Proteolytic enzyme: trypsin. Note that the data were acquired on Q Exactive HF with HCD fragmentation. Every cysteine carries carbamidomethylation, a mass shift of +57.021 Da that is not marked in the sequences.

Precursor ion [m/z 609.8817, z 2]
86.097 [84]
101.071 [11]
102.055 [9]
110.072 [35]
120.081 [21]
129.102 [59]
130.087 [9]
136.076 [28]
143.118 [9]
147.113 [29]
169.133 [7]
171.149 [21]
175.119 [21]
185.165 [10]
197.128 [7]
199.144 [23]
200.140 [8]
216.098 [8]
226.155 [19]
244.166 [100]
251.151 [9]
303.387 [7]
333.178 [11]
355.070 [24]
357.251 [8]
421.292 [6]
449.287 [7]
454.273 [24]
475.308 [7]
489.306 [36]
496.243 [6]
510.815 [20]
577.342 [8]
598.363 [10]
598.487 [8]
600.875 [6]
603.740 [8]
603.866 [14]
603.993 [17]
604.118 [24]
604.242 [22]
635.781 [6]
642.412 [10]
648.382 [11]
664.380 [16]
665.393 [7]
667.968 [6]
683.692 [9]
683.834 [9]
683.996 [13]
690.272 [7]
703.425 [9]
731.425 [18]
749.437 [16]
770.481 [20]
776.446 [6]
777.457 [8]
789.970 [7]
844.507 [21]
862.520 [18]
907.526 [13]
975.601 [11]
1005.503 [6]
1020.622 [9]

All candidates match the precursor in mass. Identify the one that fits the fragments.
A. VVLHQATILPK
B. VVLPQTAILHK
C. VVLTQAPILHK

Selected: A, VVLHQATILPK. b and y ions matched to peaks: 15 for A, 6 for B and 6 for C.

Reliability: almost certain
Explained peaks:
mz,ion
86.10,Imm-L/I
101.07,Imm-Q
110.07,Imm-H
129.10,y1-H2O
130.09,y1-NH3
147.11,y1
171.15,a2
199.14,b2
226.16,y2-H2O
244.17,y2
251.15,internal LH
357.25,y3
421.29,a4
449.29,b4
454.27,y8++
510.82,y9++
577.34,b5
600.88,parent-H2O++
642.41,y6
648.38,b6
731.43,b7-H2O
749.44,b7
770.48,y7
844.51,b8-H2O
862.52,b8
975.60,b9
1020.62,y9